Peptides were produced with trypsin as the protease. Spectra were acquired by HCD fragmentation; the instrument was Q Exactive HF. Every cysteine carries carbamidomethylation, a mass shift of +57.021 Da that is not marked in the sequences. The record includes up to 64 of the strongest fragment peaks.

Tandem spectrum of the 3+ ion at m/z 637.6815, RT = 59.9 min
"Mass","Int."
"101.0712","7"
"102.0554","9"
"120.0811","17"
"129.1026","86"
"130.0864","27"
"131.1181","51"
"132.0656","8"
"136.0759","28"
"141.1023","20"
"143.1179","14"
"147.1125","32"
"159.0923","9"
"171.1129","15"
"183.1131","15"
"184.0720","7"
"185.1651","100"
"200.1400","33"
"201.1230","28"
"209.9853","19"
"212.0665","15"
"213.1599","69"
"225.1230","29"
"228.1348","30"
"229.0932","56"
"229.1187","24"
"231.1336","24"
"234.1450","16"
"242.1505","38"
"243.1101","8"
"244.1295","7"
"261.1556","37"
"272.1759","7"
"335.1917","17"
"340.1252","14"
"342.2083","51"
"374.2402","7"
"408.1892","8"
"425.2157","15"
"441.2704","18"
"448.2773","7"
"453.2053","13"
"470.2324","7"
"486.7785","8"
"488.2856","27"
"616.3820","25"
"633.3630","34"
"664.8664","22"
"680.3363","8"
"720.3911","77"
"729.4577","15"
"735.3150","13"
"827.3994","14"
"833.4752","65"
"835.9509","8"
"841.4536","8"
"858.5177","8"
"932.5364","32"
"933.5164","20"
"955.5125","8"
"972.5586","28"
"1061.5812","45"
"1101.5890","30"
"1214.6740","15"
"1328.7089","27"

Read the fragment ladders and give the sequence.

Precursor m/z = 637.6815, charge = 3+, neutral mass = 1910.023 Da.

y-ion series, C-terminus onward, starting at 19.018 (water plus a proton):
y1 147.1125: +128.0947 = K
y2 261.1556: +114.0431 = N
y3 374.2402: +113.0846 = L/I
y4 488.2856: +114.0454 = N
y5 616.3820: +128.0964 = K
y6 729.4577: +113.0757 = L/I
y7 858.5177: +129.0600 = E
y8 972.5586: +114.0409 = N
y9 1101.5890: +129.0304 = E
y10 1214.6740: +113.0850 = L/I
y11 1328.7089: +114.0349 = N
Subtracting the last y ion from MH+: 582.32 = residues not identified by this step

b series, N-terminal residue first, counted from a proton (1.007):
b2 242.1505: +241.1432 = a gap that could be L/I + Q
b4 470.2324: +228.0819 = a gap that could be M + P, or N + N

From b 470.2324, y 1328.7089 and the neutral mass: 113.10 = L/I

Result: [241.1432 Da][228.0819 Da]LNLENELKNLNK, incomplete where a mass is shown. L stands for leucine or isoleucine, which have the same mass.

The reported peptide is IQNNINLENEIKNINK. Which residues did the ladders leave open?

241.1432: IQ, 241.143 by calculation
228.0819: NN, 228.086 by calculation
Peptide mass: 1910.022 Da (calculated).

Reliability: 0.99
Fragment assignments: 101.0712 -> imm. Q | 102.0554 -> imm. E | 129.1026 -> y1-H2O | 130.0864 -> y1-NH3 | 147.1125 -> y1 | 225.1230 -> b2-NH3 | 242.1505 -> b2 | 244.1295 -> y2-NH3 | 261.1556 -> y2 | 374.2402 -> y3 | 453.2053 -> b4-NH3 | 470.2324 -> b4 | 486.7785 -> y8 2+ | 488.2856 -> y4 | 616.3820 -> y5 | 664.8664 -> y11 2+ | 680.3363 -> b6-NH3 | 729.4577 -> y6 | 858.5177 -> y7 | 955.5125 -> y8-NH3 | 972.5586 -> y8 | 1101.5890 -> y9 | 1214.6740 -> y10 | 1328.7089 -> y11